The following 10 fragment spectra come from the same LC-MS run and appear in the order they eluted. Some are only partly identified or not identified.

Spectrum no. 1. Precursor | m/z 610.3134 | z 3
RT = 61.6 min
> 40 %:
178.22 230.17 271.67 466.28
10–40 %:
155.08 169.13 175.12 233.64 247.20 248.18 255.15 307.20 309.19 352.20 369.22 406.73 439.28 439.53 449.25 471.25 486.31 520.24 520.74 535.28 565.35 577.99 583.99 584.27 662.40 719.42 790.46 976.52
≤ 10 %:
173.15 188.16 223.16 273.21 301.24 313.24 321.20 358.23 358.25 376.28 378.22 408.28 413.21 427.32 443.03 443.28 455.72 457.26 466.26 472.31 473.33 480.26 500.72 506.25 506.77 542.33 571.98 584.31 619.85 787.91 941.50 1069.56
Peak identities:
m/z 155.08: internal-GP
m/z 175.12: y1
m/z 230.17: tag ion
m/z 233.64: y4^2+
m/z 255.15: y2-NH3
m/z 271.67: b3-H3PO4^2+
m/z 321.20: b4-H3PO4^2+
m/z 352.20: y3-NH3
m/z 369.22: y3
m/z 378.22: b5-H3PO4^2+
m/z 406.73: b6-H3PO4^2+
m/z 449.25: y4-NH3
m/z 455.72: b6^2+
m/z 466.28: y4
m/z 471.25: b7-H3PO4^2+
m/z 506.77: b8-H3PO4^2+
m/z 520.24: b7^2+
m/z 520.74: b7^2+ iso1
m/z 535.28: b9-H3PO4^2+
m/z 542.33: b3-H3PO4
m/z 565.35: y5
m/z 584.27: b9^2+
m/z 662.40: y6
m/z 719.42: y7
m/z 790.46: y8
m/z 941.50: b7-H3PO4
m/z 976.52: y10
m/z 1069.56: b9-H3PO4
Proposed sequence: (+229.16)-RSS(+79.97)VNGEAGPVPPPR (prob. 85%); (+229.16)-RS(+79.97)SVNGEAGPVPPPR (prob. 15%)
Formula: C72[13C]4H127N23[15N]O26P; Calculated monoisotopic mass: 1827.9196 Da; Cleavages seen: 9 of 14; Taxon: Mus musculus

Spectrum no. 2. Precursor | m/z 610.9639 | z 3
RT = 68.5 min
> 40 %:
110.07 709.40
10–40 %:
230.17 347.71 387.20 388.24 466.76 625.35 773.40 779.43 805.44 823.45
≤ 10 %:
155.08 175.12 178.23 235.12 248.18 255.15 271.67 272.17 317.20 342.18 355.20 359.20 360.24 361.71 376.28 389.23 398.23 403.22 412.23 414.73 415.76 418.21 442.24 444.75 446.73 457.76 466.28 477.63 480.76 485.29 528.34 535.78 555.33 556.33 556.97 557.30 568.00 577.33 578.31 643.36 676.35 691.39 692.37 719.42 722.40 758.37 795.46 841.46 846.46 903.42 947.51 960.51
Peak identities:
m/z 110.07: imm(H)
m/z 155.08: internal-PG
m/z 175.12: y1
m/z 230.17: tag ion
m/z 235.12: internal-HP
m/z 255.15: y2-NH3
m/z 272.17: y2
m/z 317.20: b1
m/z 342.18: y3-NH3
m/z 355.20: y7-CH4SO^2+
m/z 359.20: y3
m/z 360.24: a2
m/z 387.20: y7^2+
m/z 388.24: b2
m/z 442.24: y4-CH4SO
m/z 446.73: y8-H2O^2+
m/z 480.76: b8-H3PO4^2+
m/z 485.29: b3
m/z 528.34: a4
m/z 555.33: y5-CH4SO
m/z 556.33: b4
m/z 578.31: precursor-H3PO4^3+
m/z 625.35: b5-H3PO4
m/z 676.35: y6
m/z 709.40: y7-CH4SO
m/z 722.40: b6-H3PO4
m/z 773.40: y7
m/z 823.45: b7-H3PO4
m/z 846.46: y8-CH4SO
m/z 903.42: b7-H2O
m/z 947.51: y9-CH4SO
m/z 960.51: b8-H3PO4
Proposed sequence: (+229.16)-SAPAS(+79.97)PTHPGLM(+15.99)SPR (prob. 90%); (+229.16)-SAPASPT(+79.97)HPGLM(+15.99)SPR (prob. 5%)
Formula: C72[13C]4H125N21[15N]O26PS; Calculated monoisotopic mass: 1829.8698 Da; Cleavages seen: 9 of 14; Taxon: Mus musculus

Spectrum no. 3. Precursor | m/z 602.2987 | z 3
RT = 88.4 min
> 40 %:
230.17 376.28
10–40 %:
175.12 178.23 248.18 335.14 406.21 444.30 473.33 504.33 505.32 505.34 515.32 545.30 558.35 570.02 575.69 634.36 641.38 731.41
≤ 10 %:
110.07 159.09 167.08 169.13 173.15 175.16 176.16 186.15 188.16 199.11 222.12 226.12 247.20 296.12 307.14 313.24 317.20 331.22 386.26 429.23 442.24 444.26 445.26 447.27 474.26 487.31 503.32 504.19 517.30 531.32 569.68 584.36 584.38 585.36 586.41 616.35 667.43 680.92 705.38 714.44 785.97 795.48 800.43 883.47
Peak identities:
m/z 230.17: tag ion
m/z 331.22: b1
m/z 376.28: y1
m/z 444.30: b2
m/z 487.31: y2-H2O
m/z 505.32: y2
m/z 558.35: b3
m/z 616.35: y3-H2O
m/z 634.36: y3
m/z 641.38: b4-CH4SO
m/z 705.38: b4
m/z 731.41: y4
m/z 800.43: y5-H3PO4
Proposed sequence: (+229.16)-TLNM(+15.99)TTS(+79.97)PEEK(+229.16) (prob. 90%); (+229.16)-TLNM(+15.99)T(+79.97)TSPEEK(+229.16) (prob. 5%); (+229.16)-TLNM(+15.99)TT(+79.97)SPEEK(+229.16) (prob. 5%)
Formula: C67[13C]8H128N15[15N]2O29PS; Calculated monoisotopic mass: 1803.8731 Da; Cleavages seen: 8 of 10; Taxon: Mus musculus

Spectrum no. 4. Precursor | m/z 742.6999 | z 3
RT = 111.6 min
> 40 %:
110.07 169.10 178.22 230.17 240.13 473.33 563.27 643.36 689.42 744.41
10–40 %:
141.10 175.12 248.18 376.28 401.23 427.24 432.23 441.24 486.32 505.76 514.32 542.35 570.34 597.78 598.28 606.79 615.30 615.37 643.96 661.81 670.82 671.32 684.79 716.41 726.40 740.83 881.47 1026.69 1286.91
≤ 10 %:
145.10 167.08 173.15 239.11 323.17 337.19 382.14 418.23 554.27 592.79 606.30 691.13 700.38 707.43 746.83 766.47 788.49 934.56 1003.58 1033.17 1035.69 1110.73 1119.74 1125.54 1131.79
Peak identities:
m/z 110.07: imm(H)
m/z 230.17: tag ion
m/z 239.11: internal-TH
m/z 376.28: y1
m/z 382.14: internal-HED
m/z 401.23: b2
m/z 432.23: b6-H2O^2+
m/z 441.24: b6^2+
m/z 473.33: y2
m/z 486.32: a3
m/z 505.76: b7^2+
m/z 514.32: b3
m/z 542.35: y3-H3PO4
m/z 554.27: b8-H2O^2+
m/z 563.27: b8^2+
m/z 597.78: b9-H2O^2+
m/z 598.28: b9-H2O^2+ iso1
m/z 606.79: b9^2+
m/z 615.37: a4
m/z 643.36: b4
m/z 661.81: b10-H2O^2+
m/z 670.82: b10^2+
m/z 671.32: b10^2+ iso1
m/z 689.42: y4-H3PO4
m/z 716.41: a5
m/z 726.40: b5-H2O
m/z 744.41: b5
m/z 788.49: y5-H3PO4
m/z 881.47: b6
m/z 1003.58: y7-H3PO4
m/z 1125.54: b8
Proposed sequence: (+229.16)-GNLETHEDSQVFS(+79.97)PK(+229.16) (prob. 98%)
Formula: C88[13C]8H151N22[15N]2O34P; Calculated monoisotopic mass: 2225.0771 Da; Cleavages seen: 11 of 14; Taxon: Mus musculus

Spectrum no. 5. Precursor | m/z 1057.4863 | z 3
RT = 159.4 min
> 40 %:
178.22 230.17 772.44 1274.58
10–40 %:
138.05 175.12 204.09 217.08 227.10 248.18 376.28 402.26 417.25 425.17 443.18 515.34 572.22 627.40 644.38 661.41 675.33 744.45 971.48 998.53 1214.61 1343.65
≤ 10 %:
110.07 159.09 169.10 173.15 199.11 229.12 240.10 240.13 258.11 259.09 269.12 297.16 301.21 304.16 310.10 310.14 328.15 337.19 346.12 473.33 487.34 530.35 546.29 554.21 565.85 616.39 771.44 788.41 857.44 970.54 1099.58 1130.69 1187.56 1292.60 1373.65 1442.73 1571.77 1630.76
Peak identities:
m/z 175.12: y1
m/z 199.11: internal-PE-CO
m/z 217.08: internal-TD
m/z 227.10: internal-PE
m/z 229.12: internal-EV
m/z 230.17: tag ion
m/z 240.10: internal-EQ-H2O
m/z 258.11: internal-EQ
m/z 259.09: internal-EE
m/z 301.21: b1
m/z 304.16: y2
m/z 310.14: internal-PET-H2O
m/z 328.15: internal-PET
m/z 346.12: internal-ETD
m/z 402.26: b2
m/z 417.25: y3
m/z 443.18: internal-PETD
m/z 487.34: a3
m/z 515.34: b3
m/z 546.29: y4
m/z 572.22: internal-PETDE
m/z 616.39: a4
m/z 644.38: b4
m/z 675.33: y5
m/z 744.45: a5
m/z 772.44: b5
m/z 788.41: y6
m/z 857.44: y7-H3PO4
m/z 970.54: a7
m/z 971.48: y8-H3PO4
m/z 998.53: b7
m/z 1099.58: b8
m/z 1187.56: y10-H3PO4
m/z 1214.61: b9
m/z 1274.58: y11-H3PO4
m/z 1343.65: b10
m/z 1373.65: y12-H3PO4
m/z 1442.73: b11
m/z 1571.77: b12
m/z 1630.76: y14-H3PO4
Proposed sequence: (+229.16)-ATLEQPETDEVEQVSESNS(+79.97)IEELER (prob. 98%)
Formula: C125[13C]4H210N32[15N]O57P; Calculated monoisotopic mass: 3169.4390 Da; Cleavages seen: 17 of 24; Taxon: Mus musculus

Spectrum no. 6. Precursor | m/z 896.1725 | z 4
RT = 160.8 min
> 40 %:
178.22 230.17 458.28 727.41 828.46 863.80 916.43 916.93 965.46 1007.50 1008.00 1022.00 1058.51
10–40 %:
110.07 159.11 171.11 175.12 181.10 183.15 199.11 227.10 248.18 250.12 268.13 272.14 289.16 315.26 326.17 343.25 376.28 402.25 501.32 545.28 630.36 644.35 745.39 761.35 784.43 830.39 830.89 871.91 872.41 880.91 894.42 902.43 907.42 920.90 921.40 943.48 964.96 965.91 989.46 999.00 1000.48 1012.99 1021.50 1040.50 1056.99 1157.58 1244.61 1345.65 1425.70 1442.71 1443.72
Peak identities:
m/z 171.11: internal-PT-CO
m/z 175.12: y1
m/z 181.10: internal-PT-H2O
m/z 199.11: internal-PT
m/z 227.10: internal-PE
m/z 230.17: tag ion
m/z 272.14: y2-NH3
m/z 289.16: y2
m/z 315.26: a1
m/z 326.17: internal-PEV
m/z 343.25: b1
m/z 402.25: y3
m/z 458.28: b2
m/z 501.32: y4
m/z 630.36: y5
m/z 644.35: b4
m/z 727.41: y6
m/z 745.39: b5
m/z 828.46: y7
m/z 830.39: b14-H3PO4^2+
m/z 830.89: b14-H3PO4^2+ iso1
m/z 880.91: b15-H3PO4^2+
m/z 916.43: b16-H3PO4^2+
m/z 916.93: b16-H3PO4^2+ iso1
m/z 920.90: b15-H2O^2+
m/z 921.40: b15-H2O^2+ iso1
m/z 943.48: y8
m/z 964.96: b17-H3PO4^2+
m/z 965.46: b17-H3PO4^2+ iso1
m/z 1000.48: b8-H3PO4
m/z 1021.50: b18-H3PO4^2+
m/z 1022.00: b18-H3PO4^2+ iso1
m/z 1040.50: y9-H2O
m/z 1058.51: y9
m/z 1157.58: y10
m/z 1244.61: y11
m/z 1345.65: y12
m/z 1442.71: y13
m/z 1443.72: y13 iso1
Proposed sequence: (+229.16)-LDGETAS(+79.97)DSESRAETAPLPTSVDDTPEVLNR (prob. 55%); (+229.16)-LDGETASDS(+79.97)ESRAETAPLPTSVDDTPEVLNR (prob. 20%); (+229.16)-LDGETASDSES(+79.97)RAETAPLPTSVDDTPEVLNR (prob. 10%); (+229.16)-LDGET(+79.97)ASDSESRAETAPLPTSVDDTPEVLNR (prob. 10%)
Taxon: Mus musculus

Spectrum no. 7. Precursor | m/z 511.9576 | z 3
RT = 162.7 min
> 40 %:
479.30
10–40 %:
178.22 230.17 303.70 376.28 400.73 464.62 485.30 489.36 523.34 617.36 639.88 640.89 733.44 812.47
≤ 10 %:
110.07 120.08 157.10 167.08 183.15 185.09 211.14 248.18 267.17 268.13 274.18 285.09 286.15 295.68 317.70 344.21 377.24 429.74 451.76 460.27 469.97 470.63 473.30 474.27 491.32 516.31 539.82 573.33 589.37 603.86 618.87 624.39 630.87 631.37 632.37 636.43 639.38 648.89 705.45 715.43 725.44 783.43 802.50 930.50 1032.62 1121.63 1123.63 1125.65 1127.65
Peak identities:
m/z 120.08: imm(F)
m/z 230.17: tag ion
m/z 267.17: b2^2+
m/z 317.70: b3^2+
m/z 376.28: y1
m/z 377.24: b1
m/z 400.73: b5-H3PO4^2+
m/z 474.27: b6-H3PO4^2+
m/z 479.30: precursor-H3PO4^3+
m/z 489.36: y2
m/z 516.31: b2-NH3
m/z 617.36: b3-NH3
m/z 636.43: y3
m/z 705.45: y4-H3PO4
m/z 802.50: y5-H3PO4
Proposed sequence: (+229.16)-FRTPS(+79.97)FLK(+229.16) (prob. 99%)
Formula: C64[13C]8H115N14[15N]2O18P; Calculated monoisotopic mass: 1532.8522 Da; Cleavages seen: 6 of 7

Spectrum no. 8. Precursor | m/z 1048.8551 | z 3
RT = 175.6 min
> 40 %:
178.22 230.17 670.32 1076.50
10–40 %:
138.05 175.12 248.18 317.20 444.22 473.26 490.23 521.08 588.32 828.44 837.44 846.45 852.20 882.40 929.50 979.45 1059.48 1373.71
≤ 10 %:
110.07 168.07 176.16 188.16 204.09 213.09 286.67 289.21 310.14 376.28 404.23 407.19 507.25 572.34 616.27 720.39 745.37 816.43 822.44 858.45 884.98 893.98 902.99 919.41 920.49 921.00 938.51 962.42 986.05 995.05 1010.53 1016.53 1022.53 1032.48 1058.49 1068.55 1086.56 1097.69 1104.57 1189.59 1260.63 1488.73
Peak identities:
m/z 175.12: y1
m/z 213.09: internal-PD
m/z 230.17: tag ion
m/z 289.21: a1
m/z 310.14: internal-PPD
m/z 317.20: b1
m/z 404.23: b2
m/z 407.19: internal-PPPD
m/z 473.26: b3-H3PO4
m/z 490.23: y9^2+
m/z 507.25: y5
m/z 588.32: internal-DK(+229.16)D
m/z 670.32: y6
m/z 745.37: b6-H3PO4
m/z 837.44: b12-H3PO4^2+
m/z 858.45: b7-H3PO4
m/z 882.40: y8
m/z 893.98: b13-H3PO4^2+
m/z 929.50: b14-H3PO4^2+
m/z 962.42: y9-NH3
m/z 979.45: y9
m/z 986.05: b15-H3PO4^2+
m/z 1058.49: y10-H2O
m/z 1059.48: y10-NH3
m/z 1076.50: y10
m/z 1086.56: b9-H3PO4
m/z 1189.59: y11
m/z 1260.63: y12
m/z 1373.71: y13
m/z 1488.73: y14
Proposed sequence: (+229.16)-SSS(+79.97)TGNLLDK(+229.16)DDLALPPPDYGTSSR (prob. 75%); (+229.16)-SSST(+79.97)GNLLDK(+229.16)DDLALPPPDYGTSSR (prob. 20%)
Taxon: Mus musculus

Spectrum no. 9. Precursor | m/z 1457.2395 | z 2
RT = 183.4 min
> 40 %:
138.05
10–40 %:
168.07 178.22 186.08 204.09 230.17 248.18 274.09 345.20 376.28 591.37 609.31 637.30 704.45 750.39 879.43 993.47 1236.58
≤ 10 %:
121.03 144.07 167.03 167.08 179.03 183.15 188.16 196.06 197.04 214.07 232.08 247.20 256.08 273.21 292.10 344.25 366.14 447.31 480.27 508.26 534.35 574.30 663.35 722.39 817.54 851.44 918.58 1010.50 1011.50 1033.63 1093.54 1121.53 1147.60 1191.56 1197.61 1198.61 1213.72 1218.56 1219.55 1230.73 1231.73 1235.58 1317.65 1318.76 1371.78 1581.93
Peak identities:
m/z 230.17: tag ion
m/z 345.20: b1
m/z 376.28: y1
m/z 447.31: y2
m/z 480.27: a2
m/z 508.26: b2
m/z 534.35: y3
m/z 591.37: y4
m/z 609.31: a3
m/z 637.30: b3
m/z 704.45: y5
m/z 722.39: a4
m/z 750.39: b4
m/z 817.54: y6
m/z 851.44: a5
m/z 879.43: b5
m/z 918.58: y7
m/z 993.47: b6
m/z 1093.54: a7
m/z 1121.53: b7
m/z 1218.56: b8-NH3
m/z 1230.73: y10
m/z 1231.73: y10 iso1
m/z 1235.58: b8
m/z 1236.58: b8 iso1
Proposed sequence: (+229.16)-DYEIENQNPLAS(+79.97)PTNTLLGSAK(+229.16) (prob. 99%)
Formula: C118[13C]8H204N29[15N]2O45P; Calculated monoisotopic mass: 2912.4574 Da; Cleavages seen: 16 of 21; Taxon: Mus musculus

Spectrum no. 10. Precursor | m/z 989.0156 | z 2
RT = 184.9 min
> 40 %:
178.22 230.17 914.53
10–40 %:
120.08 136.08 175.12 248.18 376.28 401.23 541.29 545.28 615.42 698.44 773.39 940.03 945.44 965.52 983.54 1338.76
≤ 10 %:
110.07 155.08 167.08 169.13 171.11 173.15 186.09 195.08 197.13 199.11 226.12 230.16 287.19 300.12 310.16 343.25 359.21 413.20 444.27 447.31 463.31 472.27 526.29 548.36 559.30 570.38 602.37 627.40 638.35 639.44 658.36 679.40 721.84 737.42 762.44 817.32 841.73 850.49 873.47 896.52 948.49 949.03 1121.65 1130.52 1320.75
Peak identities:
m/z 175.12: y1
m/z 230.17: tag ion
m/z 287.19: b1
m/z 300.12: internal-DPS
m/z 401.23: b2
m/z 413.20: internal-LDPS
m/z 444.27: a3
m/z 472.27: b3
m/z 526.29: internal-PSDLI
m/z 541.29: b4-H3PO4
m/z 615.42: y5
m/z 638.35: b5-H3PO4
m/z 737.42: b6-H3PO4
m/z 850.49: b7-H3PO4
m/z 896.52: y8-H2O
m/z 914.53: y8
m/z 940.03: precursor-H3PO4^2+
m/z 965.52: b8-H3PO4
m/z 1320.75: y12-H2O
m/z 1338.76: y12
Proposed sequence: (+229.16)-GNAS(+79.97)PVLDPSDLILTR (prob. 99%)
Formula: C80[13C]4H143N21[15N]O30P; Calculated monoisotopic mass: 1976.0183 Da; Cleavages seen: 7 of 15; Taxon: Mus musculus

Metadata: Species of origin: Mus musculus. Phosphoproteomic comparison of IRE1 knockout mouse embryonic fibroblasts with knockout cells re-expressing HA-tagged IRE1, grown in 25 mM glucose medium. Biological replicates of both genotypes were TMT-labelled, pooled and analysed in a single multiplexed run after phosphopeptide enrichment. The sample: strain: mouse embryonic fibroblasts; material: cells; medium: 25 mM glucose medium; extract: Fe-NTA phosphopeptide enrichment; mixed genotypes: IRE1 knockout and IRE1 knockout with IRE1-HA re-expression. The protein sample was treated with trypsin for digestion. Mass spectrometer: Orbitrap Fusion Lumos. Fragmentation method: HCD.